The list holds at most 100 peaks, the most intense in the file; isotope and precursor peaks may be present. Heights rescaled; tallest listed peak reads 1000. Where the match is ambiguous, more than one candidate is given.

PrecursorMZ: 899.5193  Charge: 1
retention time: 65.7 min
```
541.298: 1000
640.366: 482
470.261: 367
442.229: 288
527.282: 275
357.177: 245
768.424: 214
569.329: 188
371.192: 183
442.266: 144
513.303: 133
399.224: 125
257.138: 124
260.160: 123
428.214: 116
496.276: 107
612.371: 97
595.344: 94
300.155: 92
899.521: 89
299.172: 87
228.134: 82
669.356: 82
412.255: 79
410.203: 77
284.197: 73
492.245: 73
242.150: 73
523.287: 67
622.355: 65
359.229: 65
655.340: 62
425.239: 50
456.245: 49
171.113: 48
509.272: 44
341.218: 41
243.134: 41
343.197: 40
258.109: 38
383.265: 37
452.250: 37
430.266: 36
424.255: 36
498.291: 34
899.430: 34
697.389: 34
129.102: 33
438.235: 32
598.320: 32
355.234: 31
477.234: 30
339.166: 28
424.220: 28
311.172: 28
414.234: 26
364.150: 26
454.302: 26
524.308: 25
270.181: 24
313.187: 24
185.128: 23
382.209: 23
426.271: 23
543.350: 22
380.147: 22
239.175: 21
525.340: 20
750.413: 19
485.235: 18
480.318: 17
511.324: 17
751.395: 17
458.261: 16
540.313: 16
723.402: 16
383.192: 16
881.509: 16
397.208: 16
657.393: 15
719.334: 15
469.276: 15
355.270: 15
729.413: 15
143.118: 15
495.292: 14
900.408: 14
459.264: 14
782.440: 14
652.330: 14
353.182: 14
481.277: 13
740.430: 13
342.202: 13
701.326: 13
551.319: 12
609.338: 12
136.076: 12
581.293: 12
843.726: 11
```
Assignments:
260.160 → y2 +QL
359.229 → y3 +V
430.266 → y4 +A
543.350 → y5 +I
729.413 → y7 +AD
171.113 → b2 +VA
242.150 → b3 +A
357.177 → b4 +D
470.261 → b5 +I
541.298 → b6 +A
640.366 → b7 +V
768.424 → b8 +Q
341.218 → y3-H2O
412.255 → y4-H2O
782.440 → y8-H2O
339.166 → b4-H2O
452.250 → b5-H2O
523.287 → b6-H2O
622.355 → b7-H2O
750.413 → b8-H2O
751.395 → b8-NH3
143.118 → a2
442.266 → a5
513.303 → a6
612.371 → a7
740.430 → a8
881.509 → p-H2O
899.521 → p
185.128 → int. IA
228.134 → int. VQ
258.109 → int. AAD
284.197 → int. IAV
299.172 → int. AVQ
300.155 → int. ADI
371.192 → int. AADI
399.224 → int. DIAV
Sequences that fit:
- VAADIAVQL 0.90
- IGIDAAVQI 0.05
Modified residues: none; Elemental formula: C40H70N10O13; Theoretical neutral mass: 898.5124 Da; Error: -0.4 ppm; Cleavages seen: 7 of 8; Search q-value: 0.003; Protein: Signal recognition particle receptor subunit alpha (SRPRA, P08240); Position in protein: 354-362; Order not fixed by the main ion series: V1-A2

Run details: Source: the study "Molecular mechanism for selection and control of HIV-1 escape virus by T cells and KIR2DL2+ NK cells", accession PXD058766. The study's record names Homo sapiens and Human immunodeficiency virus 1. HLA class I-peptide complexes immunoprecipitated with W6/32 from infected cells, acid-eluted, RP-HPLC pre-fractionated into odd/even pools; nanoLC C18 60 min gradient, Q Exactive HF-X DDA, HCD. The peptides were analyzed without enzymatic digestion.